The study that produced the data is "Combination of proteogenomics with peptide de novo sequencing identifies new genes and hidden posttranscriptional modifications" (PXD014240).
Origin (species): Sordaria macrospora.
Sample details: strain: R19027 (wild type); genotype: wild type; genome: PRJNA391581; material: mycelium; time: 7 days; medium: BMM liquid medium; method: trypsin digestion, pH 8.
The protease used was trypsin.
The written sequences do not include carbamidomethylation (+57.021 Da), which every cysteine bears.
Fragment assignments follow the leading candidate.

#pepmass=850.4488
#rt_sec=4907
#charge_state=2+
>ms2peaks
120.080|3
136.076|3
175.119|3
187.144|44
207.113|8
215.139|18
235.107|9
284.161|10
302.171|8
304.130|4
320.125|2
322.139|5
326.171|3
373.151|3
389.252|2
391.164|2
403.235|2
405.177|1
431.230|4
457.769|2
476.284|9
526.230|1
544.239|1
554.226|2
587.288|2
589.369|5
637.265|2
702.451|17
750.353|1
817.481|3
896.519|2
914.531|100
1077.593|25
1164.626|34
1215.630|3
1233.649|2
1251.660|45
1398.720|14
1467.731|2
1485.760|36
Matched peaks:
  175.119 y1 +R
  389.252 y3 +TL
  476.284 y4 +S
  589.369 y5 +I
  702.451 y6 +L
  817.481 y7 +D
  914.531 y8 +P
  457.769 y8++
  1077.593 y9 +Y
  1164.626 y10 +S
  1251.660 y11 +S
  1398.720 y12 +F
  1485.760 y13 +S
  215.139 b2 +TI
  302.171 b3 +S
  896.519 y8-H2O
  1233.649 y11-H2O
  284.161 b3-H2O
  431.230 b4-H2O
  187.144 a2
  207.113 internal-SF-CO
  235.107 internal-SF
  304.130 internal-SFS-H2O
  322.139 internal-SFS
  326.171 internal-PDL
  120.080 imm F
  136.076 imm Y
Match: TISFSSYPDLISTLR [almost certain, 99%]
Formula: C77H122N18O25 | Intensity explained: 94% | Precursor neutral mass: 1698.883 Da